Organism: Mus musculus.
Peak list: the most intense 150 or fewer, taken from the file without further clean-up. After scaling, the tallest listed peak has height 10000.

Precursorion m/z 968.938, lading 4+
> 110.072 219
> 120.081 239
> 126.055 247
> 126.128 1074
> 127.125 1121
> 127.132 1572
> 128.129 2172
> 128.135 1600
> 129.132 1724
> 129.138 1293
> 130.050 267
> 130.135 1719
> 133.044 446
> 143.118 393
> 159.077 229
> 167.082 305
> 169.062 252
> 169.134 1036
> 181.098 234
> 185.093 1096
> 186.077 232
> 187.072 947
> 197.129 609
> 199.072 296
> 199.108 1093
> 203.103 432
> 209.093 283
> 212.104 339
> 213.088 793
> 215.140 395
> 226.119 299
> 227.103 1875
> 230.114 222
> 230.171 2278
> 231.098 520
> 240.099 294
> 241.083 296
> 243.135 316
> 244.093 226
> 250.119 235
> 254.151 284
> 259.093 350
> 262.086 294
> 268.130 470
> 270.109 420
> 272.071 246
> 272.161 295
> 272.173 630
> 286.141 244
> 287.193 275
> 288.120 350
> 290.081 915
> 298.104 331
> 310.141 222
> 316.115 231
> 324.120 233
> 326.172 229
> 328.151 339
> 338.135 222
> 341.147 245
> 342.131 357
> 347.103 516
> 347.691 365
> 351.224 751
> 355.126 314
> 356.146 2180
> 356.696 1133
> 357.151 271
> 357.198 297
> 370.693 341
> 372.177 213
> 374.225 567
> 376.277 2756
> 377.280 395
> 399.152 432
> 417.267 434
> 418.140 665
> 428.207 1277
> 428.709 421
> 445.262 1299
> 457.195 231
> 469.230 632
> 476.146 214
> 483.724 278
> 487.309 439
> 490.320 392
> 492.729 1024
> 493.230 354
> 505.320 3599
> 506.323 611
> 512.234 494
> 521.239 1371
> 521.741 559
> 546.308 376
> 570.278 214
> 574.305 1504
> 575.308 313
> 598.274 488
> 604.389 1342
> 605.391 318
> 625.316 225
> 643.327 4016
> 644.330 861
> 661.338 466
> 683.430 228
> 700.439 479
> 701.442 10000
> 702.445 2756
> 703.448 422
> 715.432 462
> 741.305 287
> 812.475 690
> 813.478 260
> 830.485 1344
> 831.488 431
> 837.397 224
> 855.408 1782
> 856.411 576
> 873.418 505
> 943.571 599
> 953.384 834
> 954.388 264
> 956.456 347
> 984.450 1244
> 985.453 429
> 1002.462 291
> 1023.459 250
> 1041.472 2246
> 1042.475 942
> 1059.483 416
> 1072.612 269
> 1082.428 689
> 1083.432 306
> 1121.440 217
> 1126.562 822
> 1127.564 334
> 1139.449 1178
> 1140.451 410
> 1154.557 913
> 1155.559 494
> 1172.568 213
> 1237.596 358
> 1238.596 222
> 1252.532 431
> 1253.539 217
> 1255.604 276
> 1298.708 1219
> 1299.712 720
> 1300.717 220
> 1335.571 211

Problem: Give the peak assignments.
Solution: y4 at 701.442, b5-98 at 643.327, y2 at 505.320, y1 at 376.277, y4 M+1 at 702.445, tag ion at 230.171, b9-98 at 1041.472, int(PEE) at 356.146, reporter at 128.129, int(PE) at 227.103, b7-98 at 855.408, reporter at 129.132, reporter at 130.135, reporter at 128.135, reporter at 127.132, b4 at 574.305, y5 at 830.485, y3 at 604.389, b3 at 445.262, reporter at 129.138, b8-98 at 984.450, y9 at 1298.708, b9 at 1139.449, reporter at 127.125, int(PD-28) at 185.093, int(TP) at 199.108, reporter at 126.128, int(PV-28) at 169.134, int(EG) at 187.072, b9-98 M+1 at 1042.475, int(EC[+57.0215]) at 290.081, b10-98 at 1154.557, b5-98 M+1 at 644.330, b7 at 953.384, int(PD) at 213.088, y4^2+ at 351.224, y9 M+1 at 1299.712, y5-18 at 812.475, b8 at 1082.428, int(C[+57.0215]EQ) at 418.140, int(PEEL) at 469.230, y2 M+1 at 506.323, int(PV) at 197.129, y6 at 943.571, b7-98 M+1 at 856.411, b2 at 374.225, int(TE) at 231.098, int(GEC[+57.0215]) at 347.103, int(PDEGI) at 512.234, b10-98 M+1 at 1155.559, int(PEELE) at 598.274, imm. C(cam) at 133.044, y2-18 at 487.309, a3 at 417.267, int(PDEG) at 399.152, int(TT) at 203.103, b10 at 1252.532, y5 M+1 at 831.488, b8-98 M+1 at 985.453, y4 M+2 at 703.448, int(SAE-18) at 270.109, b9 M+1 at 1140.451, int(IT) at 215.140, y1 M+1 at 377.280, a4 at 546.308, int(PDE) at 342.131, int(EE) at 259.093, int(SAE) at 288.120, int(QT-18) at 212.104, int(TPE) at 328.151, int(EGE-18) at 298.104, y3 M+1 at 605.391, int(EL) at 243.135, b4 M+1 at 575.308, b8 M+1 at 1083.432, int(EE-18) at 241.083, int(GIT) at 272.161, int(EC[+57.0215]-28) at 262.086, b5 at 741.305, int(GIT-18) at 254.151, int(PE-18) at 209.093, b11-98 at 1255.604, b1 at 287.193, int(PEE) M+1 at 357.151, y7 at 1072.612, b7 M+1 at 954.388, y5-18 M+1 at 813.478, int(EG-18) at 169.062, int(EC[+57.0215]-18) at 272.071, int(TP-18) at 181.098, int(PDE-18) at 324.120, int(EGE) at 316.115, int(TPEE) at 457.195, int(SA) at 159.077, int(EPV) at 326.172, y4-18 at 683.430, int(GEG) at 244.093, int(QT) at 230.114, int(PEE-18) at 338.135, int(TPE-18) at 310.141, y9 M+2 at 1300.717, b10 M+1 at 1253.539, b9-18 at 1121.440, int(EGEC[+57.0215]) at 476.146, int(EEL) at 372.177, b11-18 at 1335.571

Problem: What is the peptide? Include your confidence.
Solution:
1) [+229.1629]-GSAES[+79.9663]PDEGITTTEGEGEC[+57.0215]EQTPEELEPVEK[+229.1629] - 0.99